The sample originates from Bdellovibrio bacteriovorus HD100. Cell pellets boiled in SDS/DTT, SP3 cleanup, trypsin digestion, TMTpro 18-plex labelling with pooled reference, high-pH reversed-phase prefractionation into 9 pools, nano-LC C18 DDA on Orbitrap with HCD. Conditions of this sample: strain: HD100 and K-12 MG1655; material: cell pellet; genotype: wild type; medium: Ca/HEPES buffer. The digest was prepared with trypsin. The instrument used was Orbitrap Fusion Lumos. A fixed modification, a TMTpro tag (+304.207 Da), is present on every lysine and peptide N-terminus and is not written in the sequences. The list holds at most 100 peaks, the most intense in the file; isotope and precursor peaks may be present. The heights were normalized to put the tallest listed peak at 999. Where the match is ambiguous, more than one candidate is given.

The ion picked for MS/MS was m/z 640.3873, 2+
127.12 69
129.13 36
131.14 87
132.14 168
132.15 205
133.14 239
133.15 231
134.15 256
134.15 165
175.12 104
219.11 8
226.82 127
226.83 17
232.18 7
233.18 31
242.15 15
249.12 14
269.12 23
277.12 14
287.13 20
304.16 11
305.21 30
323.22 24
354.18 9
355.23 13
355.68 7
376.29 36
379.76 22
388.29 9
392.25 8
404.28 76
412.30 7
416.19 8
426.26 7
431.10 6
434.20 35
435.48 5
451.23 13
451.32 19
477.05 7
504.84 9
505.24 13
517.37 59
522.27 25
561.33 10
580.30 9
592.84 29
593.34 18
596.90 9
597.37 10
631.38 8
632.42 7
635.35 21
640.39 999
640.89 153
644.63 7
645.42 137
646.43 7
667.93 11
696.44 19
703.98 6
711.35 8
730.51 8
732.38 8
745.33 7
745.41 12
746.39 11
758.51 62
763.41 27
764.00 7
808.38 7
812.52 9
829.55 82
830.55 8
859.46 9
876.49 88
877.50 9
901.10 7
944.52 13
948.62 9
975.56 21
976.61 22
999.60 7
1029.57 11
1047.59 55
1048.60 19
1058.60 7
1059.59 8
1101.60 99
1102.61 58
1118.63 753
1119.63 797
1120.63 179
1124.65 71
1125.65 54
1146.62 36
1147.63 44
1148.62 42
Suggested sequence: VLQLAFER [secure]
Mods: only the fixed ones; Intensity explained: 55%; Source protein: DUF4403 family protein (Bd2538, Q6MK73); Measured neutral mass: 1278.760 Da; Order not shown by the fragments: none
Fragment ions: 175.12 is y1 +R; 304.16 is y2 +E; 451.23 is y3 +F; 522.27 is y4 +A; 635.35 is y5 +L; 763.41 is y6 +Q; 876.49 is y7 +L; 404.28 is b1 +V; 517.37 is b2 +L; 645.42 is b3 +Q; 758.51 is b4 +L; 829.55 is b5 +A; 976.61 is b6 +F; 287.13 is y2-NH3; 434.20 is y3-NH3; 505.24 is y4-NH3; 746.39 is y6-NH3; 859.46 is y7-NH3; 812.52 is b5-NH3; 376.29 is a1; 730.51 is a4; 948.62 is a6; 631.38 is precursor-H2O^2+; 640.39 is precursor^2+; 355.23 is internal-LQL; 305.21 is tag ion; 127.12 is reporter; 129.13 is reporter; 131.14 is reporter; 132.14 is reporter; 132.15 is reporter; 133.14 is reporter; 133.15 is reporter; 134.15 is reporter; 134.15 is reporter; 640.89 is precursor^2+ iso1; 646.43 is b3 iso1; 830.55 is b5 iso1; 877.50 is y7 iso1